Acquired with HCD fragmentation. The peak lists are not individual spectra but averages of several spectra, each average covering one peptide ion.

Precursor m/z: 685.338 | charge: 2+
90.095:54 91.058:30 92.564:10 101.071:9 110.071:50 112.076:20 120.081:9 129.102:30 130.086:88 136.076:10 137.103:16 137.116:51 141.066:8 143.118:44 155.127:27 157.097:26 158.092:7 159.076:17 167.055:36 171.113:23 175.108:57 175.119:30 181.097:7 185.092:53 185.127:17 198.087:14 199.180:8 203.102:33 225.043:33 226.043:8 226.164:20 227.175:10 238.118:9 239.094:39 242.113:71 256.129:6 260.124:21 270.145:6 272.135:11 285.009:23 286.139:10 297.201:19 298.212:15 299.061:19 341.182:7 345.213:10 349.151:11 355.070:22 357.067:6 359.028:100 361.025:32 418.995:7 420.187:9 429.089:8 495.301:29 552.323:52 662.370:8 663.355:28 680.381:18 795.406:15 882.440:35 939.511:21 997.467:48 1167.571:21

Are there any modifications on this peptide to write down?
Yes - a heavy SILAC label on K14.

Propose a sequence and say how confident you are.
TTGLDSDQGPTAAK[Label:13C(6)15N(2)] [near certain]

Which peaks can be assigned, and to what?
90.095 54 ?
91.058 30 ?
92.564 10 ?
101.071 9 imm. Q
110.071 50 ?
112.076 20 ?
120.081 9 ?
129.102 30 ?
130.086 88 ?
136.076 10 ?
137.103 16 ?
137.116 51 y1-H2O
141.066 8 ?
143.118 44 ?
155.127 27 y1
157.097 26 ?
158.092 7 ?
159.076 17 ?
167.055 36 ?
171.113 23 ?
175.108 57 a2
175.119 30 ?
181.097 7 ?
185.092 53 b2-H2O
185.127 17 ?
198.087 14 ?
199.180 8 ?
203.102 33 b2
225.043 33 ?
226.043 8 ?
226.164 20 y2
227.175 10 ?
238.118 9 internal-GPT-H2O
239.094 39 ?
242.113 71 b3-H2O
256.129 6 internal-GPT
260.124 21 b3
270.145 6 internal-PTA
272.135 11 ?
285.009 23 ?
286.139 10 internal-GLD
297.201 19 y3
298.212 15 ?
299.061 19 ?
341.182 7 internal-PTAA
345.213 10 ?
349.151 11 ?
355.070 22 ?
357.067 6 ?
359.028 100 ?
361.025 32 ?
418.995 7 ?
420.187 9 ?
429.089 8 ?
495.301 29 y5
552.323 52 y6
662.370 8 y7-H2O
663.355 28 y7-NH3
680.381 18 y7
795.406 15 y8
882.440 35 y9
939.511 21 ?
997.467 48 y10
1167.571 21 y12

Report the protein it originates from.
Leu/Ile/Val-binding protein (livJ, P0AD96), residues 140 to 153.

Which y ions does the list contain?
y1, y2, y3, y5, y6, y7, y8, y9, y10 and y12.